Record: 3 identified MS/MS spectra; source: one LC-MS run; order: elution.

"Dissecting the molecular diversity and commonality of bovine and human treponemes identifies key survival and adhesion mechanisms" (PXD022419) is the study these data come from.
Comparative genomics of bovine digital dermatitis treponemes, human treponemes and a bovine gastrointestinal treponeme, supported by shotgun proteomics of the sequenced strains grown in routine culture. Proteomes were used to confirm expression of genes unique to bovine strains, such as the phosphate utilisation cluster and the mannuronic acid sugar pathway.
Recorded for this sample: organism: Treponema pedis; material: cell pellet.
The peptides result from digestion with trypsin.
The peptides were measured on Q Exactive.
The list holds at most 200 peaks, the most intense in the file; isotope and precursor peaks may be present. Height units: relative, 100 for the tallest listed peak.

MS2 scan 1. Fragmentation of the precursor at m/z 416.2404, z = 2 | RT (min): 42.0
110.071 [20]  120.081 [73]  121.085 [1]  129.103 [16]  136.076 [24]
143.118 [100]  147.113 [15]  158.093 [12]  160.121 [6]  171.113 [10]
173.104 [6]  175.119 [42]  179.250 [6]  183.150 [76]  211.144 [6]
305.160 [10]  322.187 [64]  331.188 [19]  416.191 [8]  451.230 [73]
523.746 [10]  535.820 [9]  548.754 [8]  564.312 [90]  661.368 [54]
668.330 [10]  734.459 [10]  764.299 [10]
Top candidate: GIPIEFR
P(correct): 99%
Assignments: y_1 (175.119) | y_2 (322.187) | y_3 (451.230) | y_4 (564.312) | y_5 (661.368) | y_5(2+) (331.188) | b_2 (171.113) | y_1-NH3 (158.093) | y_2-NH3 (305.160) | a_2 (143.118) | internal IP-CO (183.150) | internal IP (211.144) | F immonium (120.081) | F immonium 13C (121.085)

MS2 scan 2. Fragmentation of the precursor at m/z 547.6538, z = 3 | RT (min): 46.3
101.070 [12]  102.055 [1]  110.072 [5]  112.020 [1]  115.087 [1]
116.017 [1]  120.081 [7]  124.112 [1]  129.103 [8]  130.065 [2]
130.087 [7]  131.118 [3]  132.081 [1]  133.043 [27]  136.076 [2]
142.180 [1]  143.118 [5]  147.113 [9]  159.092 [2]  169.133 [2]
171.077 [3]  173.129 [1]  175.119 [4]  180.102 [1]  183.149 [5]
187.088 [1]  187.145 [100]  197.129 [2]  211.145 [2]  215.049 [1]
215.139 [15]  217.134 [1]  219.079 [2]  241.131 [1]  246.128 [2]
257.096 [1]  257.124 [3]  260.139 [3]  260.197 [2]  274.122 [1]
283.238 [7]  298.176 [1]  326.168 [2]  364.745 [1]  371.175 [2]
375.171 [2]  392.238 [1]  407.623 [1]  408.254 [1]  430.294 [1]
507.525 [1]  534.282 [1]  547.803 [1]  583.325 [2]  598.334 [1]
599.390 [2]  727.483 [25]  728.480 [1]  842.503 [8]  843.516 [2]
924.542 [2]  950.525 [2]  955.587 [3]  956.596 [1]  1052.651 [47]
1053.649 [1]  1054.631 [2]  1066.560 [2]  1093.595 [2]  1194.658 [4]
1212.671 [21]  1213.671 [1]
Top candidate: TITLC(+57.02)PIDTRPIIK
P(correct): 99%
Assignments: y_1 (147.113) | y_2 (260.197) | y_3(2+) (187.145) | y_6 (727.483) | y_7 (842.503) | y_8 (955.587) | y_9 (1052.651) | y_10 (1212.671) | b_2 (215.139) | y_1-H2O (129.103) | y_1-NH3 (130.087) | y_10-H2O (1194.658) | y_10-NH3(2+) (598.334) | b_2-H2O (197.129) | b_3-H2O (298.176) | internal PI-CO (183.149) | internal PI (211.145) | internal LC(+57.02)-CO (246.128) | internal LC(+57.02) (274.122) | internal LC(+57.02)P (371.175) | internal TLC(+57.02) (375.171) | internal PIDTR (583.325) | C(cam) immonium (133.043) | y_6 13C (728.480) | y_8 13C (956.596) | y_9 13C (1053.649) | y_10 13C (1213.671)

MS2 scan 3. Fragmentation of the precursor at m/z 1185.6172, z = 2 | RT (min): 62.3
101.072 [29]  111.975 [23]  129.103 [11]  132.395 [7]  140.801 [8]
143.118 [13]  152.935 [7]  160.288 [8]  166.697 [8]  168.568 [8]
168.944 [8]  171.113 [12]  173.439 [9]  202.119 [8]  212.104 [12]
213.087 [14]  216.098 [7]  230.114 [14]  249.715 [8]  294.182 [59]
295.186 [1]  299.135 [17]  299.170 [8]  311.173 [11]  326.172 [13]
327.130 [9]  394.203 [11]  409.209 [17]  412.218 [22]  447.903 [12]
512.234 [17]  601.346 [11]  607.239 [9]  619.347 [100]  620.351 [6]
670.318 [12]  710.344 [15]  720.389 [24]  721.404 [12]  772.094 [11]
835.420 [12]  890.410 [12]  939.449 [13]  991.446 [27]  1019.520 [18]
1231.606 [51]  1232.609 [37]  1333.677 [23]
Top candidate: AVQTGGPSGGIITPDALDTPIDFK
P(correct): 90%
Assignments: y_2 (294.182) | y_3 (409.209) | y_5 (619.347) | y_6 (720.389) | y_7 (835.420) | y_11 (1231.606) | b_2 (171.113) | b_3 (299.170) | y_1-H2O (129.103) | b_15-H2O (1333.677) | a_2 (143.118) | internal QT-CO (202.119) | internal GGP (212.104) | internal PD (213.087) | internal TGG (216.098) | internal QT (230.114) | internal GGPS (299.135) | internal PID (326.172) | internal PSGGI (412.218) | internal PDALD (512.234) | Q immonium (101.072) | y_2 13C (295.186) | y_5 13C (620.351) | y_11 13C (1232.609)